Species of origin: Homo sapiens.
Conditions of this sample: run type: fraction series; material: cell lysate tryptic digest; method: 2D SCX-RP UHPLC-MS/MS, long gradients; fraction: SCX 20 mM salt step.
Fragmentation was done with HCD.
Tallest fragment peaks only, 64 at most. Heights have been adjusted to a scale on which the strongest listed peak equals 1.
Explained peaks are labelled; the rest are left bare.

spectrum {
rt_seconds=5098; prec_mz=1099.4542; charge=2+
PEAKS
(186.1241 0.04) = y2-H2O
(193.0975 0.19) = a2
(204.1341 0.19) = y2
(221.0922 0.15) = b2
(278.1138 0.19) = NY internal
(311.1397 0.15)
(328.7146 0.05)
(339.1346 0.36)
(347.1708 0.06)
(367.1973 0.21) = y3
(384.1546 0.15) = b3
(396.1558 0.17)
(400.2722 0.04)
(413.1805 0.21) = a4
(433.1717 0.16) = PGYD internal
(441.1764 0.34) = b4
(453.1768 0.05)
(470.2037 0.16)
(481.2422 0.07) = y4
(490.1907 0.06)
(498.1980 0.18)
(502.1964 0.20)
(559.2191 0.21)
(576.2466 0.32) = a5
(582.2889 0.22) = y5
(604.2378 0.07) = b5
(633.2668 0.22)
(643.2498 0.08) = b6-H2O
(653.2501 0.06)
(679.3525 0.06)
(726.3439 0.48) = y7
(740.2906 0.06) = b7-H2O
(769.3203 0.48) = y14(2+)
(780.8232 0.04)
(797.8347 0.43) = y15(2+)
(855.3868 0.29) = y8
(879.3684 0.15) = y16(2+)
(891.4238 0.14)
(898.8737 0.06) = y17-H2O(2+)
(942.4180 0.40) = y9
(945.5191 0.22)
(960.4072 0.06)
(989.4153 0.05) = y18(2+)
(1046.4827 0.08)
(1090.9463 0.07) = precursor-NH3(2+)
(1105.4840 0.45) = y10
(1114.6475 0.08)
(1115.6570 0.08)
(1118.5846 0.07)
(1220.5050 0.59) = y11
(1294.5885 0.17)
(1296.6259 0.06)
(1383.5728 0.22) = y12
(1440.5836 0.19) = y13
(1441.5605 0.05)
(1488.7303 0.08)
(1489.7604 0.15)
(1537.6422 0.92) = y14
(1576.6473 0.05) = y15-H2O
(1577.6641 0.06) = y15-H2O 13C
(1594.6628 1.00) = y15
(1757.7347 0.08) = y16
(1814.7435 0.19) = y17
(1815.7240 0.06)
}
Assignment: GYYGYGPGYDYSQ(+0.98)GSTNYGK
Match probability: 0.99
Alternatives: -
Modifications: deamidation on Q13
Intensity explained: 72%
Backbone bonds with an ion: 16 of 19
Taxon: Homo sapiens